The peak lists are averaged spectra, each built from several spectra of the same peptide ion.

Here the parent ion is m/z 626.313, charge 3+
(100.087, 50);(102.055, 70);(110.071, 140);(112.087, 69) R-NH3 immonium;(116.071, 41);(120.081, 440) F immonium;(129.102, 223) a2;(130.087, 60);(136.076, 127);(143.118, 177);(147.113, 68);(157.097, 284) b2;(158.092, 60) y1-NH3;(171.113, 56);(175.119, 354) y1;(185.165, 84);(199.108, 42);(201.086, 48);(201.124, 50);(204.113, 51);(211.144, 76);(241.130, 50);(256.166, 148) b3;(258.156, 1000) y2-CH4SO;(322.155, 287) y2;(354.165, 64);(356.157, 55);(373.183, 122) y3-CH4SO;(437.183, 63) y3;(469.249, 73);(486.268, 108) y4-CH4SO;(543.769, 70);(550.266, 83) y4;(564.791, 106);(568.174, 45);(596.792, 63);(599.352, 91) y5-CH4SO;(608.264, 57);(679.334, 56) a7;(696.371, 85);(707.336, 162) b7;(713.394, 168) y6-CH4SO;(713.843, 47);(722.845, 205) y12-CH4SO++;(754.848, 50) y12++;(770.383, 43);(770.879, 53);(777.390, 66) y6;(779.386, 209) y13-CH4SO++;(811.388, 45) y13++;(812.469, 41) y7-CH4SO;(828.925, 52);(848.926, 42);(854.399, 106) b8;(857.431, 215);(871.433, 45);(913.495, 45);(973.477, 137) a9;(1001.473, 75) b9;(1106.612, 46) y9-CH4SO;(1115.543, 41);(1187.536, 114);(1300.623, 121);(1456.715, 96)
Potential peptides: {"VGVLSNDFFVNLLDM(ox)R and a sodium ion in place of a proton (+21.982 Da), position not fixed by the fragments": 0.99}

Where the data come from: The sample material stems from Escherichia coli. Fragmentation method: HCD.